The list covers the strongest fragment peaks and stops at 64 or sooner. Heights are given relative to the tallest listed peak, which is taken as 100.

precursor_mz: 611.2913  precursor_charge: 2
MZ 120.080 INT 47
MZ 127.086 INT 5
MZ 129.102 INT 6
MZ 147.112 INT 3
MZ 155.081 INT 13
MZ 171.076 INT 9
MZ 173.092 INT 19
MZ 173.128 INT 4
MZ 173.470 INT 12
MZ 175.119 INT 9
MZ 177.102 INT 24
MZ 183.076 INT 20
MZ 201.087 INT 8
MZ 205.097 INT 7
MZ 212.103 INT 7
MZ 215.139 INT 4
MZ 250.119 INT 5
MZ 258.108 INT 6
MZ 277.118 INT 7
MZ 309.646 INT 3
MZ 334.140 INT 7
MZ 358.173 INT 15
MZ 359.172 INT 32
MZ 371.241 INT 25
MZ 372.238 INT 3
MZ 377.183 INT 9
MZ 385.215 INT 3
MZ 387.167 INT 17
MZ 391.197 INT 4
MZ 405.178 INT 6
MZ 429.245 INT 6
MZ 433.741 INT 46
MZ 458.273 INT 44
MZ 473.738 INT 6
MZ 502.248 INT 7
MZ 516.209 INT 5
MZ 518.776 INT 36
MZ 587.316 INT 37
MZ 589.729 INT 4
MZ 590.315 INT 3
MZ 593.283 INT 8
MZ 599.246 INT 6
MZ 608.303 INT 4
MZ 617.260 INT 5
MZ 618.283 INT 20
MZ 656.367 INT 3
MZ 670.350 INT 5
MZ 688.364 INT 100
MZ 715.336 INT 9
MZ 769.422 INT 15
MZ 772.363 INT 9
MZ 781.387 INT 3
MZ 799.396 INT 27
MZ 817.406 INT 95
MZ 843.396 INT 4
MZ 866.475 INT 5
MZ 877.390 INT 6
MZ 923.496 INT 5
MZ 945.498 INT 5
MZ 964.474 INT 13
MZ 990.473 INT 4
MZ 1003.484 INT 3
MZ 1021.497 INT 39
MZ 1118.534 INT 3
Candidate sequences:
1) EAGFETESPVR, secure, 99%
Monoisotopic mass: 1220.5673 Da
Precursor error: +0.6 ppm
Matched intensity: 64%
Bond coverage: 8 of 10
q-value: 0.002
Residues whose order the peaks leave open: E1-A2, P9-V10
Fragment assignments:
- y6, 688.36
- y7, 817.41
- imm(F), 120.08
- y4, 458.27
- y9, 1021.50
- y5, 587.32
- y7-H2O, 799.40
- y3, 371.24
- internal GF-CO, 177.10
- b2-H2O, 183.08
- a2, 173.09
- b4-H2O, 387.17
- y8, 964.47
- y1, 175.12
- a4, 377.18
- b2, 201.09
- internal FE, 277.12
- internal GF, 205.10
- y9-H2O 2+, 502.25
- internal GFE, 334.14
- b3, 258.11
- y8-H2O 2+, 473.74
- b4, 405.18
- b6-H2O, 617.26
- b5-H2O, 516.21
- y6-H2O, 670.35
- y9-H2O, 1003.48

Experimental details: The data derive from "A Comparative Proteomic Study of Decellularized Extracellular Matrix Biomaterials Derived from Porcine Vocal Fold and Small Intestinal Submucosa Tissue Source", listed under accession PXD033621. The biological source of the sample is Sus scrofa. Sample conditions: material: vocal fold; treatment: decellularized. Digestion enzyme: trypsin. For these measurements the instrument was Orbitrap Fusion.